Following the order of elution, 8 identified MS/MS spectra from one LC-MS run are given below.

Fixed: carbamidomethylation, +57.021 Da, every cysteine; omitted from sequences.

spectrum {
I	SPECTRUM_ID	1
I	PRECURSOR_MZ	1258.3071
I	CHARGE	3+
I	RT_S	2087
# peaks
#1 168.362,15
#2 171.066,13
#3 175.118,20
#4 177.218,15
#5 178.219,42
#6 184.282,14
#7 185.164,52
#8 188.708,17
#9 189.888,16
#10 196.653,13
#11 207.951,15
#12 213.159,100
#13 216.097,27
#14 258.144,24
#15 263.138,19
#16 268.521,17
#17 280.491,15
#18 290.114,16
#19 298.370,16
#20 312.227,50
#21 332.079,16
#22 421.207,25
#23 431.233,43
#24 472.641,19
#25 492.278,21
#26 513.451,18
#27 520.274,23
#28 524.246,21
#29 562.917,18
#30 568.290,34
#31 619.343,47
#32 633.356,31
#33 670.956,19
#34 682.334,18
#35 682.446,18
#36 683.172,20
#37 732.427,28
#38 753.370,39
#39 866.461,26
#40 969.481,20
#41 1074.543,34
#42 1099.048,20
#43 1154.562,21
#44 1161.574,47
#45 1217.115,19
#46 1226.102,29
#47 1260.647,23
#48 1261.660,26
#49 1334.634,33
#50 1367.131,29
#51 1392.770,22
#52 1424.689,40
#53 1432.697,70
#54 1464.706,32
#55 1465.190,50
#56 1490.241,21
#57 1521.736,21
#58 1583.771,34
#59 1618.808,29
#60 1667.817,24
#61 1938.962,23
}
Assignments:
175.118  y1
185.164  a2
213.159  b2
258.144  internal-SGI
312.227  b3
421.207  internal-YSGI
431.233  y4
568.290  y5
619.343  b6
682.334  y6
732.427  b7
753.370  y7
866.461  y8
1074.543  y10
1154.562  y33^3
1161.574  y11
1260.647  y12
1261.660  y12 isotope
1432.697  y28-CH4SO^2
1464.706  y28^2
1583.771  y15
Candidate peptides:
1) IVVYSGILPVTQDESGLATVM(+15.99)GHEVSHALANHGAQR | 90%
Mass error: -0.2 ppm
Intensity explained: 48%
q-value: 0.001
From protein: Hypothetical lipoprotein, peptidase family M48, Ste24p (Fjoh_2747, A5FGA1)
Taxon: Flavobacterium johnsoniae
Residues whose order the peaks leave open: I1-V2, Y4-G6, P9-M21, G22-E24, H27-A28, G33-Q35

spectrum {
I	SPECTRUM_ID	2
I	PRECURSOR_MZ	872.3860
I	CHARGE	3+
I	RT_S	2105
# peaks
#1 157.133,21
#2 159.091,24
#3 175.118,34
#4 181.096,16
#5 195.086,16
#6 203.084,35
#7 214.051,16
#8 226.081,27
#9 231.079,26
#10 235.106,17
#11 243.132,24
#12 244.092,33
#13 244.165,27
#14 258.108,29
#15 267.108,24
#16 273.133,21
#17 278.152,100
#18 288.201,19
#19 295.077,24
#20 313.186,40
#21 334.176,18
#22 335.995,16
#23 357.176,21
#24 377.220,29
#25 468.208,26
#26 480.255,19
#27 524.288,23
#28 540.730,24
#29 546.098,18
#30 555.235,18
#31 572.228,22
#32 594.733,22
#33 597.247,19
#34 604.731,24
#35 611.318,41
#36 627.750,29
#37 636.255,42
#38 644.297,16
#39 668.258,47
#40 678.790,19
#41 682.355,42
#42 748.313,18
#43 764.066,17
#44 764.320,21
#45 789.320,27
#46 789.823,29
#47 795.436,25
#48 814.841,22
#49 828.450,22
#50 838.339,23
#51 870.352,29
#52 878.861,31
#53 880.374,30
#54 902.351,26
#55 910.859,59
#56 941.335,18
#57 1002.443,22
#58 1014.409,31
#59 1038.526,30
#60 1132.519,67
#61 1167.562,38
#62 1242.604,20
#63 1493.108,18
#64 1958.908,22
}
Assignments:
231.079  b2-CH4SO
278.152  y2
295.077  b2
334.176  internal-SFV
357.176  internal-LEN
377.220  y3
524.288  y4
611.318  y5
668.258  b11^2
682.355  y6
789.320  b13^2
789.823  b13^2 isotope
795.436  y7
902.351  b15-NH3^2
910.859  b15^2
941.335  b8
1014.409  b9-CH4SO
1038.526  y9
1167.562  y10
Candidate peptides:
1) M(+15.99)M(+15.99)SGHTTYHEQLENELASFVMK | 99%
Mass error: -5.4 ppm
Intensity explained: 37%
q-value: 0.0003
From protein: 8-amino-7-oxononanoate synthase (Fjoh_2419, A5FH75)
Taxon: Flavobacterium johnsoniae
Residues whose order the peaks leave open: S3-Y8, H9-Q11, N14-E15, M21-K22

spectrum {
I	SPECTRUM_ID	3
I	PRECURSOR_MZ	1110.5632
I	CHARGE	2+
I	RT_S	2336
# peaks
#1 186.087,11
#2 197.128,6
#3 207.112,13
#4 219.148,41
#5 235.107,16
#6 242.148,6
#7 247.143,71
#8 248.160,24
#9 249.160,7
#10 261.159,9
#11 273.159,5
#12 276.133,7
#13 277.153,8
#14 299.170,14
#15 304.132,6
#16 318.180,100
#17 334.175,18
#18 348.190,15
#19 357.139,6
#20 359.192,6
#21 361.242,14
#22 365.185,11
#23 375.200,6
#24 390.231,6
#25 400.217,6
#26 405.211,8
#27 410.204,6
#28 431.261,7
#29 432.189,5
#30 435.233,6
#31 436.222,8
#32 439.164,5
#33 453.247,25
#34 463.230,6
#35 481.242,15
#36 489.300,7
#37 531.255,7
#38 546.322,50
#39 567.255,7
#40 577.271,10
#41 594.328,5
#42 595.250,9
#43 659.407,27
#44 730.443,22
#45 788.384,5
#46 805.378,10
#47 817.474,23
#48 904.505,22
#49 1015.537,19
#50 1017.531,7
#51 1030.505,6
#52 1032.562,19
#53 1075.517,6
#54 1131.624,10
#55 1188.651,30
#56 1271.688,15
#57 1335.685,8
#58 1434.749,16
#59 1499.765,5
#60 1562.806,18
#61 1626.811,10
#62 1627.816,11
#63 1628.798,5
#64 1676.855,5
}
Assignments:
186.087  internal-GQ
207.112  internal-AY-CO
219.148  a2
235.107  internal-AY
242.148  internal-QI
247.143  b2
248.160  y2
249.160  internal-YI-CO
277.153  internal-YI
299.170  internal-IGQ
304.132  internal-M(+15.99)GV
318.180  b3
334.175  internal-VAY
348.190  internal-AYI
359.192  internal-SSAI
361.242  y3
400.217  internal-GQIT
405.211  internal-AYIG
432.189  internal-M(+15.99)GVQ
439.164  internal-GAYM(+15.99)
453.247  a4
463.230  b4-H2O
481.242  b4
489.300  y4
546.322  y5
594.328  b5
659.407  y6
730.443  y7
817.474  y8
904.505  y9
1015.537  y10-NH3
1032.562  y10
1131.624  y11
1188.651  y12
1271.688  y13-CH4SO
1335.685  y13
1434.749  y14-CH4SO
1562.806  y16-CH4SO
1626.811  y16
1627.816  y16 isotope
Candidate peptides:
1) FVAYIGAYM(+15.99)GVQSSAIGQITK | 99%
Mass error: -8.0 ppm
Intensity explained: 82%
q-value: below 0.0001
From protein: Hydrogenase (NiFe) small subunit HydA (Fjoh_3906, A5FD04)
Taxon: Flavobacterium johnsoniae
Residues whose order the peaks leave open: F1-V2, G6-Y8, T20-K21

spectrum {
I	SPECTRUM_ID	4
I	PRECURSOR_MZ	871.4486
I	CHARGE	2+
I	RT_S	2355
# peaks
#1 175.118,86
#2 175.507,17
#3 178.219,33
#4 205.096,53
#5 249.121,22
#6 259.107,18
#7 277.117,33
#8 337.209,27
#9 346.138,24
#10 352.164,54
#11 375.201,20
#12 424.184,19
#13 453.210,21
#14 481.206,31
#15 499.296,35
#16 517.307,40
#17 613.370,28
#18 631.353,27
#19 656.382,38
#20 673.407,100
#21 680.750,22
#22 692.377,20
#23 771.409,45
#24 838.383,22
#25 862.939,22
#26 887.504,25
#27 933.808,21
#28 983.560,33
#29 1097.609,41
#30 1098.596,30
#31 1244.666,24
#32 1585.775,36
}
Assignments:
175.118  y1
205.096  b2
249.121  internal-FE-CO
259.107  internal-FE-H2O
277.117  internal-FE
352.164  b3
375.201  internal-FNL
424.184  internal-FEF
453.210  a4
481.206  b4
631.353  y11^2
656.382  y6-NH3
673.407  y6
771.409  y7-NH3
862.939  precursor-NH3^2
887.504  y8
983.560  y9-NH3
1097.609  y10-NH3
1244.666  y11-NH3
Candidate peptides:
1) FGFEFNLVDTAGIRR | 90%
Mass error: -6.9 ppm
Intensity explained: 67%
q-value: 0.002
From protein: GTPase Der (der, A5FIR0)
Taxon: Flavobacterium johnsoniae
Residues whose order the peaks leave open: F1-G2, F5-L7, V8-D9, T10-R14

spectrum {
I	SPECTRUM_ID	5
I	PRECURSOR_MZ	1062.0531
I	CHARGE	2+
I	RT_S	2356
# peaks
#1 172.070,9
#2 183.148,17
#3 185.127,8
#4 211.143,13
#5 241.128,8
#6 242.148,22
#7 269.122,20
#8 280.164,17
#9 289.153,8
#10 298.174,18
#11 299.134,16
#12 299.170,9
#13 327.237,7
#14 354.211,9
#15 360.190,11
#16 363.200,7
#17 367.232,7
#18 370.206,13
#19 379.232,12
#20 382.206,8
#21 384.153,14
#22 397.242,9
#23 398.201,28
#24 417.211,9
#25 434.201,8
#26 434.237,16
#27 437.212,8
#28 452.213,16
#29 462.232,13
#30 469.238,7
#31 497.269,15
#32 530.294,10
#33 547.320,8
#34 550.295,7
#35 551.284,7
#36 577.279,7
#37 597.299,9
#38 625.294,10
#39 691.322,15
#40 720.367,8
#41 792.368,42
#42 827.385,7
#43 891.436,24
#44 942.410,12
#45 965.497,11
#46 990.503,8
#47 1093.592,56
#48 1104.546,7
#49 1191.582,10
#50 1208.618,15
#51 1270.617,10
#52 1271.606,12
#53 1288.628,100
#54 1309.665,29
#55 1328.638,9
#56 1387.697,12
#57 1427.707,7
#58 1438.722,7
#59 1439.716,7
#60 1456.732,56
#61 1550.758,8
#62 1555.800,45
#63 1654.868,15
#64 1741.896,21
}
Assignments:
172.070  b2
241.128  a3
269.122  b3
280.164  internal-PLS-H2O
298.174  internal-PLS
354.211  a4
382.206  b4
397.242  internal-PLSV
452.213  b5-NH3
469.238  b5
550.295  b6-H2O
1093.592  y9
1191.582  y10-NH3
1208.618  y10
1309.665  y11
1438.722  y12-H2O
1439.716  y12-NH3
1456.732  y12
1555.800  y13
1654.868  y14
1741.896  y15
Candidate peptides:
1) GNPLSVVFTDGNLRLETYK | 99%
Mass error: -6.7 ppm
Intensity explained: 39%
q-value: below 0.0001
From protein: Phenazine biosynthesis protein PhzF family (Fjoh_0855, A5FLM5)
Taxon: Flavobacterium johnsoniae
Residues whose order the peaks leave open: G1-N2, G11-K19
Likely co-fragmented peptide: IAGLGYYVPSNVVTNDDLSK (2+, m/z 1063.04): b2 185.127, b3 242.148, y5 577.279, y6 691.322, y7 792.368, y8 891.436, y9 990.503, y10 1104.546, y12 1288.628, y13 1387.697, y14 1550.758

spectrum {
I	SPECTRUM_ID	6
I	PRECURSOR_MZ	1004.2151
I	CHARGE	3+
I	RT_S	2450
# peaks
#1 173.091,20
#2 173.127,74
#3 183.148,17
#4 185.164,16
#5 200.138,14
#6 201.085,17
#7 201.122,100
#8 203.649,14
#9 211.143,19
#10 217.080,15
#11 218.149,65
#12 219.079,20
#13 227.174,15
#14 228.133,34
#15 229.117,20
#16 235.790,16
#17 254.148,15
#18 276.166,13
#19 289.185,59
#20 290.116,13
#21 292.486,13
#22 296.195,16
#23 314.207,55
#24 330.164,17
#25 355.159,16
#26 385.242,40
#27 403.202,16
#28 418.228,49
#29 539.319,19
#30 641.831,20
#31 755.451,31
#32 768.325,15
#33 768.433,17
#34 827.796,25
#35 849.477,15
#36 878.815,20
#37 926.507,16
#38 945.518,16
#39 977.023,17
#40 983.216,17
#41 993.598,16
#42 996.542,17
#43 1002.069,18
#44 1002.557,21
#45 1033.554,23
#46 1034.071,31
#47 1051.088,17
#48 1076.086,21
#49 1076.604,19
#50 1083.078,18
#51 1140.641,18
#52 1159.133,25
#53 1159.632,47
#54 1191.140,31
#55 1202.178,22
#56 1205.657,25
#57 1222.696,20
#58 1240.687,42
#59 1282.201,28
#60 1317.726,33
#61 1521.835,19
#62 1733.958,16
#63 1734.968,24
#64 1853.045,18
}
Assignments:
173.127  a2
200.138  y2-H2O
201.122  b2
218.149  y2
289.185  y3
290.116  internal-AM(+15.99)A
296.195  b3-H2O
314.207  b3
330.164  internal-SEL
385.242  b4
403.202  internal-IAM(+15.99)A
418.228  y4
539.319  b6-CH4SO
755.451  y14^2
945.518  y9
977.023  b18^2
1140.641  y11-NH3
1191.140  b22^2
Candidate peptides:
1) SLIAM(+15.99)AEKEGLNVEVRPVIVSELVEAAK | 90%
Mass error: -6.2 ppm
Intensity explained: 41%
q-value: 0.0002
From protein: Branched-chain-amino-acid aminotransferase (Fjoh_4770, A5FAK5)
Taxon: Flavobacterium johnsoniae
Residues whose order the peaks leave open: S1-L2, M5-E14, V15-V18, V20-E22, L23-V24, A27-K28

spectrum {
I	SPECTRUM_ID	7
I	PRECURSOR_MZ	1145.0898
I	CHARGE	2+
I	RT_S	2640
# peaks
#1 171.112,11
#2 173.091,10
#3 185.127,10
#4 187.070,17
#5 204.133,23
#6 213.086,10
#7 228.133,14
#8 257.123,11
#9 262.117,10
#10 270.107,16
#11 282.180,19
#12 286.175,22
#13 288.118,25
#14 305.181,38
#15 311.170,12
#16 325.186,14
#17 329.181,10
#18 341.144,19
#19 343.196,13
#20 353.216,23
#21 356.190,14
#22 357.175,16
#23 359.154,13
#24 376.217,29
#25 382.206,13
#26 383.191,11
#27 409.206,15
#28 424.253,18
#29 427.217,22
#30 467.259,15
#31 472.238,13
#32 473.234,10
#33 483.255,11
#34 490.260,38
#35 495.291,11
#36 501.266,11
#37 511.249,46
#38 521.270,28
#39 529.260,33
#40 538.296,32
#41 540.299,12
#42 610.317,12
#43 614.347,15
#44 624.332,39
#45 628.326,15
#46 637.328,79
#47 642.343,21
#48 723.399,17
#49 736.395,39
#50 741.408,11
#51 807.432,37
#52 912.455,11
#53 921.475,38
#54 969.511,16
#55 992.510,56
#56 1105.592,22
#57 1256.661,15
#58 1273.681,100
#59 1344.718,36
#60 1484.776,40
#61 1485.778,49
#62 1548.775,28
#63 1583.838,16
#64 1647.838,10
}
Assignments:
171.112  b2
173.091  internal-TA
185.127  internal-AL
187.070  internal-GE
204.133  y2
228.133  b3
257.123  internal-ANA
262.117  internal-FN
270.107  internal-GET-H2O
282.180  internal-PAI
286.175  internal-TAL
288.118  internal-GET
305.181  y3
329.181  a4
353.216  internal-APAI
356.190  internal-ANAV
357.175  b4
359.154  internal-GETA
376.217  y4
467.259  internal-PAIAN
473.234  y5-NH3
490.260  y5
501.266  a6
511.249  b6-H2O
529.260  b6
538.296  internal-PAIANA
614.347  a7
624.332  b7-H2O
637.328  y6
642.343  b7
723.399  b8-H2O
736.395  y7
741.408  b8
807.432  y8
921.475  y9
992.510  y10
1105.592  y11
1256.661  y13-NH3
1273.681  y13
1344.718  y14
1484.776  y16-CH4SO
1485.778  y16-CH4SO isotope
1548.775  y16
1583.838  y17-CH4SO
1647.838  y17
Candidate peptides:
1) GLGETALVGM(+15.99)APAIANAVFNATGK | 99%
Mass error: -8.0 ppm
Intensity explained: 81%
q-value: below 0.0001
From protein: Xanthine dehydrogenase, molybdenum binding subunit apoprotein (Fjoh_4200, A5FC64)
Taxon: Flavobacterium johnsoniae
Residues whose order the peaks leave open: G1-L2, T5-A6, G9-M10, P12-A13, G23-K24

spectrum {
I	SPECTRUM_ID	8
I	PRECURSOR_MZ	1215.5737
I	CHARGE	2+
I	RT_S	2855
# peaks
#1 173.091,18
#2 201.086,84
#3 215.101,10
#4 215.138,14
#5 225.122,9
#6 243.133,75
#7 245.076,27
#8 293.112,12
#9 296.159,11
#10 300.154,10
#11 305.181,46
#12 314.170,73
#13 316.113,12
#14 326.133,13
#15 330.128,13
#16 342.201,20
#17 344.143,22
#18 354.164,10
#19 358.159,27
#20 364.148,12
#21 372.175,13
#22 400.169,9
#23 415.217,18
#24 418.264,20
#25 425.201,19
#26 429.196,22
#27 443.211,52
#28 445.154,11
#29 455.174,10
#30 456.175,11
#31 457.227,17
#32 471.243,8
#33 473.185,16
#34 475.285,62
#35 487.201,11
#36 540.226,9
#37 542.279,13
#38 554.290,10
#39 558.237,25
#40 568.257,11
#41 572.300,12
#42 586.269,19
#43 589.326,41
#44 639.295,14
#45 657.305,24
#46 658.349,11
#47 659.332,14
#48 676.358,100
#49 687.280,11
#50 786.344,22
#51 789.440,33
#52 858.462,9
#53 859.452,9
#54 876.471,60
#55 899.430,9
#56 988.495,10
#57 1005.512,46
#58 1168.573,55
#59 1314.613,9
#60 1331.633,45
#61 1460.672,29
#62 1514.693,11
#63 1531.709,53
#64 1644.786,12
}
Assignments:
173.091  a2
201.086  b2
215.101  internal-VD
215.138  internal-EL-CO
225.122  internal-EL-H2O
243.133  internal-EL
245.076  internal-DE
293.112  internal-EY
296.159  b3-H2O
305.181  y3
314.170  b3
326.133  internal-EVD-H2O
342.201  internal-LEV
344.143  internal-EVD
354.164  internal-ELE-H2O
358.159  internal-DEI
364.148  internal-AEY
372.175  internal-ELE
415.217  a4
418.264  y4
425.201  b4-H2O
429.196  internal-DEIA
443.211  b4
456.175  internal-EYY
457.227  internal-LEVD
471.243  internal-ELEV
473.185  internal-EVDE
475.285  y5
542.279  b5
572.300  y6-NH3
589.326  y6
639.295  b6-H2O
657.305  b6
658.349  y7-H2O
659.332  y7-NH3
676.358  y7
786.344  b7
789.440  y8
858.462  y9-H2O
859.452  y9-NH3
876.471  y9
899.430  b8
988.495  y10-NH3
1005.512  y10
1168.573  y11
1314.613  y12-NH3
1331.633  y12
1460.672  y13
1514.693  y14-NH3
1531.709  y14
1644.786  y15
Candidate peptides:
1) AELEVDEIAEYYESLSNGLGTK | 99%
Mass error: -6.5 ppm
Intensity explained: 89%
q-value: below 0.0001
From protein: Type II toxin-antitoxin system RelE/ParE family toxin (Fjoh_1013, A5FL80)
Taxon: Flavobacterium johnsoniae
Residues whose order the peaks leave open: A1-E2, G20-K22

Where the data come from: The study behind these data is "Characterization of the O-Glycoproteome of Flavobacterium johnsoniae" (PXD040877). Species of origin: Flavobacterium johnsoniae UW101. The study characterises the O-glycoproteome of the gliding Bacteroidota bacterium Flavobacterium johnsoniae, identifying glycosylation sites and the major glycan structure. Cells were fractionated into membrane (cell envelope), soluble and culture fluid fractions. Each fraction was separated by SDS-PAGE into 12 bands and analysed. The sample: strain: UW101; material: soluble fraction; extract: SDS-PAGE gel bands, trypsin digest. The digesting enzyme was trypsin. Acquired on Orbitrap Fusion Lumos.